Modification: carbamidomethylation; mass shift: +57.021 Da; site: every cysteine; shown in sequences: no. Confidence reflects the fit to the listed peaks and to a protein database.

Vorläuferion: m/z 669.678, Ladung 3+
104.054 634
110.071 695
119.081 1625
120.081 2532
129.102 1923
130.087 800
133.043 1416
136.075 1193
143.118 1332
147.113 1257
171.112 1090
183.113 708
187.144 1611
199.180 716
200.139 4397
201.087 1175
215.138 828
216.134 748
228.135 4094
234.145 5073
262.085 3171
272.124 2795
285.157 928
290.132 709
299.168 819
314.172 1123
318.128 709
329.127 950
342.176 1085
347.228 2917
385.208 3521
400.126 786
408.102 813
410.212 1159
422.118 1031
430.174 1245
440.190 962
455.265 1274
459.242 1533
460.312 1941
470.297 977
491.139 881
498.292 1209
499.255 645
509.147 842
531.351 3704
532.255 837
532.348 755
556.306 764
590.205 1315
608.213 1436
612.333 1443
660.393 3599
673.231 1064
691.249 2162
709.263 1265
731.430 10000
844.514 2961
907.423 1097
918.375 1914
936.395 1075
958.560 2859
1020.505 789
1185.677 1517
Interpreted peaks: y1 +K (147.113) | y2 +S (234.145) | y3 +I (347.228) | y4 +L (460.312) | y5 +A (531.351) | y6 +E (660.393) | y7 +A (731.430) | y8 +I (844.514) | y9 +N (958.560) | y12 +GGI (1185.677) | b2 +TC (262.085) | b3 +C (422.118) | b4 +S (509.147) | b5 +V (608.213) | b6 +T (709.263) | b9 +IGG (936.395) | y1-18 (129.102) | y1-17 (130.087) | y2-18 (216.134) | b4-18 (491.139) | b5-18 (590.205) | b6-18 (691.249) | b9-18 (918.375) | int(IG-28) (143.118) | int(IG) (171.112) | int(TI-28) (187.144) | int(IN-28) (200.139) | int(AE) (201.087) | int(TI) (215.138) | int(IN) (228.135) | int(AEA) (272.124) | int(GIN) (285.157) | int(IAE) (314.172) | int(GGIN) (342.176) | int(IAEA) (385.208) | int(CCS) (408.102) | immonium C(cam) (133.043)
Sequence: TCCSVTIGGINIAEALISK
Est. probability: 0.99
PTMs: only the fixed ones | Formula: C84H147N23O29S2 | Calculated mass: 2006.0176 Da | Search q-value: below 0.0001 | Protein match: Staphylococcal nuclease domain-containing protein 1 (DPMN_051193, A0A9D4CJC2) | Location: 436-454 | Precursor neutral mass: 2006.012 Da | Residues whose order the peaks leave open: T1-C2

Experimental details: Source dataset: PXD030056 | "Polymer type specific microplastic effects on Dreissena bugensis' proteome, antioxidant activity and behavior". The biological source of the sample is Dreissena rostriformis bugensis. Recorded for this sample: material: digestive gland. Proteins were subjected to digestion with trypsin. Acquired on Q Exactive HF-X.